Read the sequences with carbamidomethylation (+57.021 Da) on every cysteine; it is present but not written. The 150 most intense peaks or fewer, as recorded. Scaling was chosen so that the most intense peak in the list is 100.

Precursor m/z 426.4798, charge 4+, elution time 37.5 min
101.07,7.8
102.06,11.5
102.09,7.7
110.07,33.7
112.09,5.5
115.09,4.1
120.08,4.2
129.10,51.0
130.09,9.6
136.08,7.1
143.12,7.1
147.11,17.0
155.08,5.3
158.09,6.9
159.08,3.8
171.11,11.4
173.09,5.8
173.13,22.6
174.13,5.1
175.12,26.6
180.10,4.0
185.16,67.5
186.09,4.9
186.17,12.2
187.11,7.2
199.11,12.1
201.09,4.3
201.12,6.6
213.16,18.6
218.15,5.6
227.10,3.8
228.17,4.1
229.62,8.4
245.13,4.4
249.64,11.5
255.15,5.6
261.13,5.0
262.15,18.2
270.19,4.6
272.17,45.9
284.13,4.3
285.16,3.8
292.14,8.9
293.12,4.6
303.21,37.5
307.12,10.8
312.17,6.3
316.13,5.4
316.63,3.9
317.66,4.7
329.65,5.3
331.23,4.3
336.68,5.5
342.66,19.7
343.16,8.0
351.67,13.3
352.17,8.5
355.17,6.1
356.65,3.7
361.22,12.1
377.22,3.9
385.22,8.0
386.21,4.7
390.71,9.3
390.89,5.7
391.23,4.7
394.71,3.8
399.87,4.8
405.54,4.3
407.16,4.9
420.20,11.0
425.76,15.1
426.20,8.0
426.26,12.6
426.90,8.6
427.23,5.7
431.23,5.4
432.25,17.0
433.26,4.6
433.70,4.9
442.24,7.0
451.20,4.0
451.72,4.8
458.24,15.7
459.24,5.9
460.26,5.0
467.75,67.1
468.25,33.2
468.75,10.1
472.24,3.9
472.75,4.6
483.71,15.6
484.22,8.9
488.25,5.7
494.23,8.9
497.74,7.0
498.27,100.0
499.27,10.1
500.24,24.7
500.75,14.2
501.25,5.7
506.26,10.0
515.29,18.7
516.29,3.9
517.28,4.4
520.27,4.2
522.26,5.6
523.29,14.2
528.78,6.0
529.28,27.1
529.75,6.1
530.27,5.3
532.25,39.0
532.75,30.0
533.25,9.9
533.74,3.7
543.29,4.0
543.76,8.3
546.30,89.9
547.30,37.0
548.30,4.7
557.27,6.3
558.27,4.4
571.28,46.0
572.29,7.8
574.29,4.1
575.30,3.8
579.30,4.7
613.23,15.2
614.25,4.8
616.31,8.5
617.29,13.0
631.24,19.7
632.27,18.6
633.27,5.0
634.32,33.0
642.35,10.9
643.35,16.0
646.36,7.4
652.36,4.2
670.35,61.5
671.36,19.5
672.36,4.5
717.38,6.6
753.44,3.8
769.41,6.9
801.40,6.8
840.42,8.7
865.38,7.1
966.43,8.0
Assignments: 101.07 = imm(Q), 102.06 = imm(E), 110.07 = imm(H), 112.09 = imm(R-NH3), 158.09 = y1-NH3, 175.12 = y1, 249.64 = y4-NH3^2+, 270.19 = b2, 292.14 = int. PGH, 303.21 = y2, 312.17 = y8^3+, 385.22 = b3, 390.71 = y6^2+, 420.20 = int. PGHQ, 442.24 = b4, 467.75 = y8^2+, 468.25 = y8^2+ 13C, 468.75 = y8^2+ 13C2, 498.27 = y4-NH3, 499.27 = y4-NH3 13C, 515.29 = y4, 516.29 = y4 13C, 517.28 = y9^2+, 543.29 = a5, 571.28 = b5, 572.29 = b5 13C, 642.35 = a6, 643.35 = y5, 670.35 = b6, 671.36 = b6 13C, 672.36 = b6 13C2, 769.41 = b7
Match: RIN(+0.98)GEVVPGHQPDKR (confidence 0.90)
Modifications: deamidation on N3 | Calculated monoisotopic mass: 1701.8911 Da | Intensity explained: 33% | Bonds covered: 11 of 14 | Observed mass: 1701.890 Da | Residues whose order the peaks leave open: R1-I2, P8-G9, P12-D13

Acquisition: Proteolytic enzyme: trypsin. Run on Orbitrap Exploris 480, fragmented with HCD.